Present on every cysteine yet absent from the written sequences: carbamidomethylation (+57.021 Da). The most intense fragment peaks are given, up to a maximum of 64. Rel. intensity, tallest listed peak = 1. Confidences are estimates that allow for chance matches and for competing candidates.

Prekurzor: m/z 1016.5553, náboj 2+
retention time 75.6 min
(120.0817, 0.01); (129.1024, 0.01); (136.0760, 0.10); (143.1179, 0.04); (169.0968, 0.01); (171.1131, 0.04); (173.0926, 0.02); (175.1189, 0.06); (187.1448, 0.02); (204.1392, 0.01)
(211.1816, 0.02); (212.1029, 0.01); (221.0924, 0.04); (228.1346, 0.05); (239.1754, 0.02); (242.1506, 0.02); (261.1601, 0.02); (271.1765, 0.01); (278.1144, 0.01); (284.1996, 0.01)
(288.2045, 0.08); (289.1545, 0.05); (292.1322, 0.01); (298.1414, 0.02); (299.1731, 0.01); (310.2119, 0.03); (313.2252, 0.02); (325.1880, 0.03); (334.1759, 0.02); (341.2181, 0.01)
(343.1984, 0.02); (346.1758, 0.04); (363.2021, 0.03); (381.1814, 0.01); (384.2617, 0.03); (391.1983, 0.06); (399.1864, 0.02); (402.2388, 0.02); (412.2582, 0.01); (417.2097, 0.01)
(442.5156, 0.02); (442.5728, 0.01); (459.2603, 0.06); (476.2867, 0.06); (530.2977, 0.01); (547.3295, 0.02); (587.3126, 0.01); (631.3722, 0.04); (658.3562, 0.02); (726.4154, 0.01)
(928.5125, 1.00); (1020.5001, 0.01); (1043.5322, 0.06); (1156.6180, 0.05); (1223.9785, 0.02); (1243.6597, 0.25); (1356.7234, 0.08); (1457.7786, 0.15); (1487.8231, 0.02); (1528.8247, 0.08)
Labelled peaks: 175.1189: y1 +R, 288.2045: y2 +L, 631.3722: y5 +TIE, 928.5125: y8 +PAE, 1043.5322: y9 +D, 1156.6180: y10 +L, 1243.6597: y11 +S, 1356.7234: y12 +I, 1457.7786: y13 +T, 1528.8247: y14 +A, 221.0924: b2 +YG, 334.1759: b3 +L, 391.1983: b4 +G, 271.1765: y2-NH3, 658.3562: b7-H2O, 363.2021: a4, 143.1179: GL-CO internal, 169.0968: PA internal, 171.1131: GL internal, 173.0926: AT internal, 228.1346: GLG internal, 242.1506: GLA internal, 298.1414: PAE internal, 341.2181: GLGL internal, 343.1984: GLAT internal, 399.1864: PAET internal, 136.0760: Imm-Y
Interpretation: YGLGLATISLDPAETIELR (prob. 99%)
PTMs: none; Elemental formula: C91H150N22O30; Bonds covered: 13 of 18

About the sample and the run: Conditions of this sample: material: cell pellet. The digest was prepared with trypsin. The data come from Q Exactive.